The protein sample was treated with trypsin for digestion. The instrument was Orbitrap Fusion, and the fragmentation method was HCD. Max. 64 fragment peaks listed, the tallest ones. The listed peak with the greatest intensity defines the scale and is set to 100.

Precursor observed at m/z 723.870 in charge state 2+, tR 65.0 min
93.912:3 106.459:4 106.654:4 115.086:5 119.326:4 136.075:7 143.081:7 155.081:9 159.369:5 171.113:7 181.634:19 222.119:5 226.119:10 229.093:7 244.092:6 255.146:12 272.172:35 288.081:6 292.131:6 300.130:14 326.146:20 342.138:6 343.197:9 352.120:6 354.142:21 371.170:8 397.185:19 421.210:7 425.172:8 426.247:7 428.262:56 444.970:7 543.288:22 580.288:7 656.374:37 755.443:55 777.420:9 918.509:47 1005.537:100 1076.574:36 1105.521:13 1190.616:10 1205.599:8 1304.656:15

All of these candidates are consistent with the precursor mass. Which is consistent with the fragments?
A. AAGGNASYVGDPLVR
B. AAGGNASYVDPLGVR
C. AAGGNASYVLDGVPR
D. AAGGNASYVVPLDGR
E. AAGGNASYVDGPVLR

C - AAGGNASYVLDGVPR. Match counts for b and y ions: 9 for A, 9 for B, 12 for C, 9 for D and 9 for E.

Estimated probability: 99%
Peak labels: 115.086 = a2; 136.075 = Y immonium; 143.081 = b2; 229.093 = internal-GGN; 255.146 = y2-17; 272.172 = y2; 300.130 = internal-AGGN; 354.142 = b5-17; 371.170 = b5; 421.210 = internal-ASYV; 428.262 = y4; 543.288 = y5; 656.374 = y6; 755.443 = y7; 918.509 = y8; 1005.537 = y9; 1076.574 = y10; 1190.616 = y11; 1304.656 = y13